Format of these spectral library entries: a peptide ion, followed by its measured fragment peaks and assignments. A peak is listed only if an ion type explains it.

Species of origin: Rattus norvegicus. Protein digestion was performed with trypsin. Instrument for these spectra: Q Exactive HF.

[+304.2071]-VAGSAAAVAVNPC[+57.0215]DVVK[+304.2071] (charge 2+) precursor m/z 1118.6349
305.214	132	intact tag
373.118	69	internal PC[+57.0215]D
376.288	131	a1
404.283	404	b1
451.320	587	y1
472.186	51	internal PC[+57.0215]DV
475.320	207	b2
487.161	37	internal NPC[+57.0215]D
532.342	89	b3
550.389	303	y2
571.255	39	internal PC[+57.0215]DVV
591.379	37	a4
601.364	23	b4-H2O
619.374	173	b4
649.457	261	y3
662.416	37	a5
672.401	50	b5-H2O
690.411	285	b5
733.453	31	a6
761.448	454	b6
764.484	110	y4
804.489	38	a7
832.485	721	b7
903.559	43	a8
924.515	45	y5
931.553	737	b8
1002.591	597	b9
1021.568	999	y6
1073.665	27	a10
1101.660	449	b10
1109.632	52	precursor-H2O++
1135.611	460	y7
1187.709	47	a11
1215.702	445	b11
1234.680	165	y8
1305.717	348	y9
1404.785	116	y10
1475.823	96	y11
1546.860	81	y12
1587.814	98	b14
1617.897	28	y13
1686.885	51	b15
1704.934	16	y14
1761.952	45	y15
1785.950	62	b16
1832.987	66	y16
Assignment confidence: very strong

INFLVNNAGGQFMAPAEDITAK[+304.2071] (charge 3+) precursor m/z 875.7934
120.081	367	imm. F
141.102	172	internal AP-CO
169.097	228	internal AP
173.092	29	internal TA
215.139	69	internal IT
228.134	174	b2
240.134	28	internal APA
245.077	30	internal ED
262.118	41	internal NF
298.140	190	internal PAE
300.130	31	internal NNA
305.215	53	intact tag
316.114	43	internal AED
375.203	308	b3
413.167	606	internal PAED
451.320	602	y1
460.294	35	a4
474.271	83	internal NFLV
488.288	74	b4
522.357	564	y2
526.251	69	internal PAEDI
587.355	63	b5
605.396	28	y3-H2O
623.405	999	y3
627.300	38	internal PAEDIT
736.489	212	y4
798.414	35	b7-NH3
815.442	33	b7
851.516	231	y5
858.480	34	a8
869.454	62	b8-NH3
886.483	70	b8
962.552	29	y6-H2O
980.560	118	y6
1111.554	76	b11-NH3
1128.584	88	b11
1130.640	39	y8-H2O
1148.649	472	y8
1219.686	91	y9
1258.626	52	b12-NH3
1275.652	82	b12
1460.696	28	b14-NH3
Assignment confidence: very strong

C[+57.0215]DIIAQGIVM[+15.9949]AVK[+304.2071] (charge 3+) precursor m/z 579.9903
191.085	90	internal M[+15.9949]A-CO
200.103	42	internal AQ
219.080	71	internal M[+15.9949]A
247.111	92	internal VM[+15.9949]
248.070	32	a2
257.125	58	internal AQG
276.065	359	b2
299.172	30	internal QGI
305.215	120	intact tag
318.148	105	internal VM[+15.9949]A
361.154	106	a3
370.209	47	internal IAQG
389.149	357	b3
451.320	999	y1
474.238	34	a4
502.233	100	b4
550.389	512	y2
573.270	99	b5
621.426	497	y3
701.329	76	b6
704.463	294	y4-CH4SO
730.355	42	a7
740.339	34	b7-H2O
741.324	64	b7-NH3
758.350	416	b7
768.462	177	y4
803.532	138	y5-CH4SO
843.440	53	a8
867.530	69	y5
871.434	161	b8
1172.731	28	y9-CH4SO
Assignment confidence: very strong

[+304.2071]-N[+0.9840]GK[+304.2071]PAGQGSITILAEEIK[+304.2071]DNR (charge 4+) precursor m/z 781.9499
175.119	18	y1
272.135	12	y2-NH3
289.162	120	y2
305.214	22	intact tag
420.241	115	b1
836.492	14	y4
909.565	52	b3
949.577	26	y5
1078.616	32	y6
1134.677	14	b6
1207.660	31	y7
1262.735	32	b7
1278.698	69	y8
1319.756	24	b8
1388.778	13	b9-H2O
1391.781	59	y9
1406.790	46	b9
1519.874	35	b10
1602.910	54	b11-H2O
1605.915	43	y11
1620.923	75	b11
1715.994	34	b12-H2O
1718.998	14	y12
1734.005	38	b12
1847.091	28	b13
1863.054	29	y14
1918.129	11	b14
2048.137	28	y16
2176.210	11	b16
2216.223	85	y18
2687.519	10	y20-H2O
2705.545	169	y20
3124.779	999	precursor
Assignment confidence: very strong